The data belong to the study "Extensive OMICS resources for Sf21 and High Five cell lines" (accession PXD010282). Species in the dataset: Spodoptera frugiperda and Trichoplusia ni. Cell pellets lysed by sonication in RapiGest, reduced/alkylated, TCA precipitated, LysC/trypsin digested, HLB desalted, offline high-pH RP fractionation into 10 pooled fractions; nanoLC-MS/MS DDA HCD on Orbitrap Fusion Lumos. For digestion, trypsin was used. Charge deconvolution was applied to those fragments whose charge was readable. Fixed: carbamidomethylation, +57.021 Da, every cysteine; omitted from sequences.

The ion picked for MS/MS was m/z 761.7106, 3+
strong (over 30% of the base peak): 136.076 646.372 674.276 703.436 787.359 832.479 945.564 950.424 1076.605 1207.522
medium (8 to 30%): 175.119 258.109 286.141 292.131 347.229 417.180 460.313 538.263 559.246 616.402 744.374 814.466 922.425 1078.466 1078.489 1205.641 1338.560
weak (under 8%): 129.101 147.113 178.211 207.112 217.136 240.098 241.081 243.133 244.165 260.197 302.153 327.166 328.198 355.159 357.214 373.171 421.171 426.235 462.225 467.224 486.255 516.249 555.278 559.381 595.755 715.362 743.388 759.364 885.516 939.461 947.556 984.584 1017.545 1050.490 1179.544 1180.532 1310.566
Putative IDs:
  TREGN[Deamidated]DLYQEMIESGVISLK	95%
Modified residues: deamidation on N5; Formula: C97H159N25O36S; Precursor mass error: -0.0 ppm; Neutral mass: 2282.110 Da
Peak identities:
* 129.101 = y1-H2O
* 136.076 = imm. Y
* 147.113 = y1
* 240.098 = internal QE-H2O
* 243.133 = internal IE
* 258.109 = internal QE
* 260.197 = y2
* 292.131 = internal YQ
* 347.229 = y3
* 357.214 = internal SGVI
* 373.171 = internal ESGV
* 421.171 = internal YQE
* 460.313 = y4
* 559.246 = b5
* 559.381 = y5
* 595.755 = b10-NH3^2
* 616.402 = y6
* 674.276 = b6
* 703.436 = y7
* 759.364 = a7
* 787.359 = b7
* 814.466 = y8-H2O
* 832.479 = y8
* 922.425 = a8
* 945.564 = y9
* 950.424 = b8
* 1050.490 = a9
* 1076.605 = y10
* 1078.489 = b9
* 1205.641 = y11
* 1207.522 = b10
* 1310.566 = a11
* 1338.560 = b11